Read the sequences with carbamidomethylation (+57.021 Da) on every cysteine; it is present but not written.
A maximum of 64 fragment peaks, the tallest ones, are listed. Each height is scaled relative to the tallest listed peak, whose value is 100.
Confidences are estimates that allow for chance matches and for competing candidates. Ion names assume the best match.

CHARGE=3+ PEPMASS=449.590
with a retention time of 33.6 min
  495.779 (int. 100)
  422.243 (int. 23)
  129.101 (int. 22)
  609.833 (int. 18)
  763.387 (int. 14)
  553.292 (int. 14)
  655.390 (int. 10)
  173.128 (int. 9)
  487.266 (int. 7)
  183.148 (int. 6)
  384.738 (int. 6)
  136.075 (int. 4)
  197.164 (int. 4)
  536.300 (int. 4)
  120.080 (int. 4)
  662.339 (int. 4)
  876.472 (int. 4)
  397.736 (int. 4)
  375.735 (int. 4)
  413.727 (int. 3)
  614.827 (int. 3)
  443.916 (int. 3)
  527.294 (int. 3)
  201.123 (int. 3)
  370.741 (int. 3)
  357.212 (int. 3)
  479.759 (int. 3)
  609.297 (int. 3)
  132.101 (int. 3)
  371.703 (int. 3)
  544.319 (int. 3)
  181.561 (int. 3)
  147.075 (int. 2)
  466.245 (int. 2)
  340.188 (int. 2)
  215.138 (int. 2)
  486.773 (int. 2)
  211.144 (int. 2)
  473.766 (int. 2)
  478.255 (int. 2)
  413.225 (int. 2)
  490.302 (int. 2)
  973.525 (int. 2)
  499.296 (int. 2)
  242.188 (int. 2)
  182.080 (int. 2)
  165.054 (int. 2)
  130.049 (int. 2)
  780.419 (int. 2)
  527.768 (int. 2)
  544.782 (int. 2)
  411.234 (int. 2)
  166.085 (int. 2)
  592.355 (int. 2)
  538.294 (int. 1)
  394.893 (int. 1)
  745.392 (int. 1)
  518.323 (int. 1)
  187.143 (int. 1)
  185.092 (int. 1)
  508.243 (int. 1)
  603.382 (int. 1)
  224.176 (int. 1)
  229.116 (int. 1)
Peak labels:
166.09 y1+ +F
466.25 y4+ +SRG
340.19 y6++ +GR
780.42 y7+ +T
495.78 y9++ +PI
553.29 y10++ +D
609.83 y11++ +L
242.19 b2+ +KL
357.21 b3+ +D
662.34 y6-NH3+
763.39 y7-NH3+
876.47 y8-NH3+
973.53 y9-NH3+
486.77 y9-H2O++
487.27 y9-NH3++
544.78 y10-NH3++
224.18 b2-H2O+
443.92 precursor-NH3+++
183.15 int. PI-CO
187.14 int. IT-CO
201.12 int. LD-CO
211.14 int. PI
215.14 int. IT
229.12 int. LD
120.08 Imm-F
Putative IDs:
- KLDPITGRSRGF: confident
Theoretical neutral mass: 1345.7466 Da | Bond coverage: 7 of 11 | Measured neutral mass: 1345.748 Da

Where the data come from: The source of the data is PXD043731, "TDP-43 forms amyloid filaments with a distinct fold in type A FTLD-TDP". Source species: Homo sapiens. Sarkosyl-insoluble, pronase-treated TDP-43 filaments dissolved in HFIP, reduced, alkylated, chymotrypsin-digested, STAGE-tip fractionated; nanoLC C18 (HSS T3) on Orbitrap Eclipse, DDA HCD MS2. Proteins were cut into peptides with chymotrypsin. Fragmentation: HCD; instrument: Orbitrap Eclipse.